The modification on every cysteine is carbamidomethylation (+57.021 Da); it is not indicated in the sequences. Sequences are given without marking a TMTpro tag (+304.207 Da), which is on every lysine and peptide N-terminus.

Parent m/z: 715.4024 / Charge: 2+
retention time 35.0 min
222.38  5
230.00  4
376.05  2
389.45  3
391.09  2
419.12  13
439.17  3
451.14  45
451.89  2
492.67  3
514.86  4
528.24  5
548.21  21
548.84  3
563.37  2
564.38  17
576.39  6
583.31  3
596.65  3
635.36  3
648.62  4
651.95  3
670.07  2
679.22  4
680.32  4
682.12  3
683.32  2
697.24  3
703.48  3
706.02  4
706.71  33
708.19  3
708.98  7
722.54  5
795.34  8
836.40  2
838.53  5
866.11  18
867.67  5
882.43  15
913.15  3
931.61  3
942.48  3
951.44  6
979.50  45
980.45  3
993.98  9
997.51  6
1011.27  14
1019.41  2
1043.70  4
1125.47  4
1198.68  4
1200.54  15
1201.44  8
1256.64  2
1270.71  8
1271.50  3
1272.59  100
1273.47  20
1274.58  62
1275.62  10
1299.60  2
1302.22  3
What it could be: {"NECSAIK": "secure, 98%"}
Calculated mass: 1428.7892 Da
Intensity explained: 40%
Cleavages seen: 6 of 6
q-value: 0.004
From protein: Histone-lysine N-methyltransferase SMYD1 (SMYD1, Q8NB12)
Protein's organism: Homo sapiens
Observed mass: 1428.790 Da
Residues whose order the peaks leave open: none
Peak assignments:
222.38  5 (unassigned)
230.00  4 (unassigned)
376.05  2 (unassigned)
389.45  3 (unassigned)
391.09  2 (a1)
419.12  13 (b1)
439.17  3 (unassigned)
451.14  45 (y1)
451.89  2 (unassigned)
492.67  3 (unassigned)
514.86  4 (unassigned)
528.24  5 (unassigned)
548.21  21 (b2)
548.84  3 (unassigned)
563.37  2 (unassigned)
564.38  17 (y2)
576.39  6 (unassigned)
583.31  3 (unassigned)
596.65  3 (unassigned)
635.36  3 (y3)
648.62  4 (unassigned)
651.95  3 (unassigned)
670.07  2 (unassigned)
679.22  4 (unassigned)
680.32  4 (unassigned)
682.12  3 (unassigned)
683.32  2 (unassigned)
697.24  3 (unassigned)
703.48  3 (unassigned)
706.02  4 (unassigned)
706.71  33 (precursor-H2O++)
708.19  3 (b3)
708.98  7 (unassigned)
722.54  5 (y4)
795.34  8 (b4)
836.40  2 (unassigned)
838.53  5 (unassigned)
866.11  18 (b5)
867.67  5 (unassigned)
882.43  15 (y5)
913.15  3 (unassigned)
931.61  3 (unassigned)
942.48  3 (unassigned)
951.44  6 (a6)
979.50  45 (b6)
980.45  3 (b6 isotope)
993.98  9 (unassigned)
997.51  6 (unassigned)
1011.27  14 (y6)
1019.41  2 (unassigned)
1043.70  4 (unassigned)
1125.47  4 (unassigned)
1198.68  4 (unassigned)
1200.54  15 (unassigned)
1201.44  8 (unassigned)
1256.64  2 (unassigned)
1270.71  8 (unassigned)
1271.50  3 (unassigned)
1272.59  100 (unassigned)
1273.47  20 (unassigned)
1274.58  62 (unassigned)
1275.62  10 (unassigned)
1299.60  2 (unassigned)
1302.22  3 (unassigned)

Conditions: Organism of origin: Homo sapiens. Digestion was done with trypsin. Mass spectrometer Orbitrap Fusion Lumos, fragmentation CID. Fragment tolerance: 0.5 m/z.